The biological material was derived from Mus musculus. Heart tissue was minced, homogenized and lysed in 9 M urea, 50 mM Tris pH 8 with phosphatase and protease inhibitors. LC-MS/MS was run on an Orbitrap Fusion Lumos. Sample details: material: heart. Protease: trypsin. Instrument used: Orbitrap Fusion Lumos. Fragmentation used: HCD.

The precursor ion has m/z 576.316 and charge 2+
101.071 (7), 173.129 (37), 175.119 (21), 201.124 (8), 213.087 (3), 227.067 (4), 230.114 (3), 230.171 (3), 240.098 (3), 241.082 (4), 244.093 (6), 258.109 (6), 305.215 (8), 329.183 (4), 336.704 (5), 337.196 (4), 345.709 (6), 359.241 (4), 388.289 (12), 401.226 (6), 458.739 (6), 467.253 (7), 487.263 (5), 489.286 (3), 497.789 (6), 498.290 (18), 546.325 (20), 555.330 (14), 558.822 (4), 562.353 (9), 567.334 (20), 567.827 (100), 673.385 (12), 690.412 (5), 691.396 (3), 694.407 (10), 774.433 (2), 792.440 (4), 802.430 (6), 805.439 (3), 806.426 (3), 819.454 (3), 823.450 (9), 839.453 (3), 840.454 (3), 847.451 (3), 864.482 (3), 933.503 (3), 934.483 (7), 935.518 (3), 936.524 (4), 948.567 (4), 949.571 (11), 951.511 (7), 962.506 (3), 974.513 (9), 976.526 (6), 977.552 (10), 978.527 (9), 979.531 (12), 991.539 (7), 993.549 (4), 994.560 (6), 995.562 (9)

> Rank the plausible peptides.
1. TVQEK[+304.2071]EN | 0.85

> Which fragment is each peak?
{"173.129": "a2", "694.407": "y3", "823.450": "y4", "305.215": "whole tag", "201.124": "b2", "101.071": "Imm-Q", "467.253": "y5-H2O 2+", "934.483": "y5-NH3", "951.511": "y5", "244.093": "y2-H2O", "329.183": "b3", "805.439": "y4-H2O", "933.503": "y5-H2O", "806.426": "y4-NH3"}

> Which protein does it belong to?
Large ribosomal subunit protein uL2 (Rpl8, P62918), residues 251 to 257.

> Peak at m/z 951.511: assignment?
The ion y5 accounts for m/z 951.511: the last 5 residues (QEKEN), charge 1+.

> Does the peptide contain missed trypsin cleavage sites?
1, on the C-terminal side of K5.